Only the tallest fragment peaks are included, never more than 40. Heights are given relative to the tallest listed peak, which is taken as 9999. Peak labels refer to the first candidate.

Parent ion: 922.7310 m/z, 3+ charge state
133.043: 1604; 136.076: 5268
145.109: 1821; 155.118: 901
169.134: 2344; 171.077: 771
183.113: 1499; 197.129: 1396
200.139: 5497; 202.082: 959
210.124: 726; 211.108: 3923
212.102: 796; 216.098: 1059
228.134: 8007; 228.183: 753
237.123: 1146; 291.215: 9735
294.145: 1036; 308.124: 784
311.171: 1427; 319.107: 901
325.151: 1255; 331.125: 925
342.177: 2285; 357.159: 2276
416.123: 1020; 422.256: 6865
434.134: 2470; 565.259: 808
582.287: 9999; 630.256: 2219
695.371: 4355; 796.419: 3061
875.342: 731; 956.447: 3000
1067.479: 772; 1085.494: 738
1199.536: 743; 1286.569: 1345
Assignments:
y1 +K(itraq4) 291.215
y2 +M 422.256
y3 +C(cam) 582.287
y4 +L 695.371
y5 +T 796.419
y6 +C(cam) 956.447
y7 +E 1085.494
y8 +N 1199.536
y9 +S 1286.569
b2 +NL 228.134
b3 +N 342.177
y3-17 565.259
y7-18 1067.479
b2-18 210.124
b2-17 211.108
b3-17 325.151
a2 200.139
int PV-28 169.134
int PV 197.129
int SN 202.082
int NP 212.102
int NT 216.098
int NPV 311.171
int C(cam)GT 319.107
int SNE 331.125
int PVC(cam) 357.159
int C(cam)GTD 434.134
int PVC(cam)GTD 630.256
immonium C(cam) 133.043
immonium Y 136.076
intact tag 145.109
Sequence: NLNPVC(cam)GTDMNTYSNEC(cam)TLC(cam)MK(itraq4) 99%
Modified residues: carbamidomethylation on C6, carbamidomethylation on C17, carbamidomethylation on C20 and an iTRAQ 4-plex tag on K22
Calculated monoisotopic mass: 2765.1709 Da
Explained intensity: 91%
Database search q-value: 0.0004
Measured neutral mass: 2765.171 Da

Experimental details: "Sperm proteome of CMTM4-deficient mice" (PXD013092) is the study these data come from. The sample is from Mus musculus. Sample details: material: sperm; itraq mix: Cmtm4 knockout and wild type. Protease: trypsin. The instrument was Q Exactive.